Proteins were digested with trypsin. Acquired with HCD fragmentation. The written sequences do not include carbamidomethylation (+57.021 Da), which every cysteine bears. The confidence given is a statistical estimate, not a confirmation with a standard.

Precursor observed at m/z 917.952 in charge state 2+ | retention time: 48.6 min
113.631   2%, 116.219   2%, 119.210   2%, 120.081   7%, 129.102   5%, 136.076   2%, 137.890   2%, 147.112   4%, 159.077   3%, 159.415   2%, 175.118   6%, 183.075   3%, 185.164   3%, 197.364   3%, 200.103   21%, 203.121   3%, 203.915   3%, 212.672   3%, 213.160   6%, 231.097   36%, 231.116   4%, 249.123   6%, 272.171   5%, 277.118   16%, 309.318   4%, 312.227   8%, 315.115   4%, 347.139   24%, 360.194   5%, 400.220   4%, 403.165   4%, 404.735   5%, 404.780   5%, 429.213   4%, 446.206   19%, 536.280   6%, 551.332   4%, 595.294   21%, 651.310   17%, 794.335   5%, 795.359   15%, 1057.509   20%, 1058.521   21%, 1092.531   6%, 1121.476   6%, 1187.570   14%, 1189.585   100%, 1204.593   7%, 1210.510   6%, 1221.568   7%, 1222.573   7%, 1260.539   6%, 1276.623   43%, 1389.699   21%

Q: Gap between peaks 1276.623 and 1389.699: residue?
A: The gap is 113.076, which matches leucine or isoleucine (L/I), residue mass 113.084.

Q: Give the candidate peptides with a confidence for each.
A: AQM[Oxidation]VLSPPLSGSDTYPR 99%

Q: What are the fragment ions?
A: 1189.585 -> y11, 1276.623 -> y12, 347.139 -> b3, 1389.699 -> y13, 595.294 -> y11++, 200.103 -> b2, 446.206 -> b4, 651.310 -> y5, 795.359 -> y7, 213.160 -> internal VL, 536.280 -> y4, 175.118 -> y1, 1092.531 -> y10, 272.171 -> y2, 360.194 -> internal M[Oxidation]VL, 185.164 -> internal VL-CO, 183.075 -> b2-NH3, 136.076 -> imm. Y

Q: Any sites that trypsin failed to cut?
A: Count: 0.

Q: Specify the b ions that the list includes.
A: b2, b3 and b4.